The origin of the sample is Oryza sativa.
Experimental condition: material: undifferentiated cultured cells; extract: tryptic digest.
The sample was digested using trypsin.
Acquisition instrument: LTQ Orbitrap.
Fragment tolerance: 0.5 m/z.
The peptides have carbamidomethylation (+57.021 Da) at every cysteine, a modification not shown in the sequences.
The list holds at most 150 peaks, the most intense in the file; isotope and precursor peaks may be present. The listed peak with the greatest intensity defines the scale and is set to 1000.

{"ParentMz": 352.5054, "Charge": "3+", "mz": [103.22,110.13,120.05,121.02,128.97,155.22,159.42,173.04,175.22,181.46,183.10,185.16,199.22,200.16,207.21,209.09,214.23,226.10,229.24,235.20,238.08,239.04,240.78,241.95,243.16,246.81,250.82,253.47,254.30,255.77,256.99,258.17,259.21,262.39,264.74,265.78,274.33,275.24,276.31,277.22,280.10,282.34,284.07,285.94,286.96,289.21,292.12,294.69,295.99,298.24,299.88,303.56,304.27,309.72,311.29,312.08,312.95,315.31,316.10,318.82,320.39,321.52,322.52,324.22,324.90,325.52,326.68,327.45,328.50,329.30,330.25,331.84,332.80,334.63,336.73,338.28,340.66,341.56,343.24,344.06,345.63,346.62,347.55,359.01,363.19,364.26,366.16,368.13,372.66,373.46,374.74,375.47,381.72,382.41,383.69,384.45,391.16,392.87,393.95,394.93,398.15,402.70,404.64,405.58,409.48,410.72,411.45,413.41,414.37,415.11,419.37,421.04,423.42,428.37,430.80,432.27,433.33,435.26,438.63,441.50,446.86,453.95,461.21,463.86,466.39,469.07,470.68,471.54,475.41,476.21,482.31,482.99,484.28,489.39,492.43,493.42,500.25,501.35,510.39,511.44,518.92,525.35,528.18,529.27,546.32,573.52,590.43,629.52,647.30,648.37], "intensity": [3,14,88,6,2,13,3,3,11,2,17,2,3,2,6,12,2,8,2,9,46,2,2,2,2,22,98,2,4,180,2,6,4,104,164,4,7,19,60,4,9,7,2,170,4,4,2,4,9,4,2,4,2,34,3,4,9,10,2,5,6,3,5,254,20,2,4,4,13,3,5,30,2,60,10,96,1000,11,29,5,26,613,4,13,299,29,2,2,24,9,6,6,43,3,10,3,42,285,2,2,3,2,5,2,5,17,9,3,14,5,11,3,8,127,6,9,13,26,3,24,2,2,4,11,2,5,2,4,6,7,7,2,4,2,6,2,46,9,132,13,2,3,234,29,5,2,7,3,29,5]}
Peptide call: EAAHHFSTR - confident, 99%
PTMs: none
Formula: C45H66N16O14
Calculated mass: 1054.4944 Da
Precursor mass error: -0.1 ppm
Share of listed intensity explained: 52%
Bonds covered: 7 of 8
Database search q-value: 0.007
Precursor neutral mass: 1054.494 Da
Fragment ions: prec-H2O 3+ 346.62, y3 363.19, y6 2+ 392.87, y5 2+ 324.22, y4 2+ 255.77, y7 3+ 285.94, b5-H2O 2+ 264.74, y4 510.39, y7 2+ 428.37, y6 3+ 262.39, b6-H2O 2+ 338.28, imm. F 120.05, y2 276.31, y5 647.30, y3 M+1 364.26, b8 2+ 441.50, y4 M+1 511.44, y5 M+1 648.37